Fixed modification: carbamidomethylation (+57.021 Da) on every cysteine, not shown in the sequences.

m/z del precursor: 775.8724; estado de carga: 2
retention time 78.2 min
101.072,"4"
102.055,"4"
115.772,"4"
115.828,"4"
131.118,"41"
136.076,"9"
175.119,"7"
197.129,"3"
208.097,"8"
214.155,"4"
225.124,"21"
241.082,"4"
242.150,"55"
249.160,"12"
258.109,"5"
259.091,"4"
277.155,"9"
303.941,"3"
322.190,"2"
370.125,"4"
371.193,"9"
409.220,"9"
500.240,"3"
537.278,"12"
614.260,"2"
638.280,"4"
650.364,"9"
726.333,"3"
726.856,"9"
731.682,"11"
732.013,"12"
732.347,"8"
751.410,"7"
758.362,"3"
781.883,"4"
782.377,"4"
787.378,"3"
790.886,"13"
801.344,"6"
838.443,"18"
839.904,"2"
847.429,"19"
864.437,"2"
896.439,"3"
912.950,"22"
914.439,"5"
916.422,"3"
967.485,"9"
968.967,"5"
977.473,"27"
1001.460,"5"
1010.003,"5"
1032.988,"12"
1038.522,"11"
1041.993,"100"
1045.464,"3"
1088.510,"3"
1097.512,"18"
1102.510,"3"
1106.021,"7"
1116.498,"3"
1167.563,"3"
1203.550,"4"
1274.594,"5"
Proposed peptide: LYATTSLYSAW(+31.99)DK
Estimated confidence: less likely
Precursor neutral mass: 1549.730 Da
Fragment ions: y5+ at 638.280, y6+ at 801.344, y8+ at 1001.460, y9+ at 1102.510, y10+ at 1203.550, y11+ at 1274.594, b2+ at 277.155, a2+ at 249.160, imm. Y at 136.076

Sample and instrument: The sample under study is from Mus musculus. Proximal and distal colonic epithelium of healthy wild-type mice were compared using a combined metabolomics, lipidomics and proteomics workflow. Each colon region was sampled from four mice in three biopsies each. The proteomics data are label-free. Sample details: genotype: wild type; health: healthy. Proteins were subjected to digestion with trypsin. Fragment spectra were generated by HCD and measured on Q Exactive HF-X.